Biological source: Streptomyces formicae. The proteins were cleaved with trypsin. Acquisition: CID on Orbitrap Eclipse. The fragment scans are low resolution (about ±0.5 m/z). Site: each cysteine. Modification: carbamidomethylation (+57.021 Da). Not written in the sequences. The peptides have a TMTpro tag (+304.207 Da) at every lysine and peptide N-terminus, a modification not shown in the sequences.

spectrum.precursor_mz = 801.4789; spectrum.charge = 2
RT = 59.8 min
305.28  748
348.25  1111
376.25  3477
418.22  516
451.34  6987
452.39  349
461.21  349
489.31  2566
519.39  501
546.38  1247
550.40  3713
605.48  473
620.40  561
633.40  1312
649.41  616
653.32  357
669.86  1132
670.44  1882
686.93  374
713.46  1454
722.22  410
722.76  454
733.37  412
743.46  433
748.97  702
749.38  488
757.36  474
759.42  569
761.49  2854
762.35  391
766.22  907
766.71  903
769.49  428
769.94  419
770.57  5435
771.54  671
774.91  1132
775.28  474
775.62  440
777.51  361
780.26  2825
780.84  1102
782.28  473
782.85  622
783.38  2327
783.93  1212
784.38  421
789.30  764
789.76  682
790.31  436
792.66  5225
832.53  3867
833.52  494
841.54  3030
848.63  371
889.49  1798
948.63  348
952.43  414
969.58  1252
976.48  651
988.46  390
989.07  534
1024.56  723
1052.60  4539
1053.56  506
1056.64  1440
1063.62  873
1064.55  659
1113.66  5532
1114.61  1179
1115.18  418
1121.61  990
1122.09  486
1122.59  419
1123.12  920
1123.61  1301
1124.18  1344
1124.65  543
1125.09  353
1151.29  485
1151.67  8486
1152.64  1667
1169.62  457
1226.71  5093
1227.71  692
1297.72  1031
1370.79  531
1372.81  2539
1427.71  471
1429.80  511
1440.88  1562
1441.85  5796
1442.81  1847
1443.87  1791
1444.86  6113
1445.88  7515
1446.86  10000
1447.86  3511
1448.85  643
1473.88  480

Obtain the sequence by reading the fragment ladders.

The neutral mass calculated from the precursor m/z 801.4789 and charge 2+ is 1600.943 Da.

Starting from water plus a proton (19.018), the y series reads from the C-terminus:
y1 451.34: +432.32 = K(+304.21)
y2 550.40: +99.06 = V
y3 713.46: +163.06 = Y
y4 770.57: +57.11 = G
y5 841.54: +70.97 = A
y6 969.58: +128.04 = Q
y7 1056.64: +87.06 = S
y8 1113.66: +57.02 = G
y9 1226.71: +113.05 = L/I
End of the y ladder to MH+: 375.24 = A with the terminal +304.21

The b series goes from the N-terminus, and its starting value is a proton (1.007):
b1 376.25: +375.24 = A with the terminal +304.21
b2 489.31: +113.06 = L/I
b3 546.38: +57.07 = G
b4 633.40: +87.02 = S
b5 761.49: +128.09 = Q
b6 832.53: +71.04 = A
b7 889.49: +56.96 = G
b8 1052.60: +163.11 = Y
b9 1151.67: +99.07 = V
The whole peptide (MH+ - H2O) lies 432.27 above the last b ion, matching K(+304.21)

The match is ALGSQAGYVK (calculated mass 1600.943 Da). Telling L from I takes more than these masses.

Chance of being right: 0.99
Annotation: {"a1": 348.25, "b1": 376.25, "y1": 451.34, "y1 isotope": 452.39, "b2": 489.31, "b3": 546.38, "y2": 550.40, "a4": 605.48, "b4": 633.40, "y3": 713.46, "b5-H2O": 743.46, "b5": 761.49, "b5 isotope": 762.35, "y4": 770.57, "y4 isotope": 771.54, "prec-H2O(2+)": 792.66, "b6": 832.53, "b6 isotope": 833.52, "y5": 841.54, "b7": 889.49, "y6": 969.58, "a8": 1024.56, "b8": 1052.60, "b8 isotope": 1053.56, "y7": 1056.64, "y8": 1113.66, "y8 isotope": 1114.61, "b9": 1151.67, "b9 isotope": 1152.64, "y9": 1226.71, "y9 isotope": 1227.71}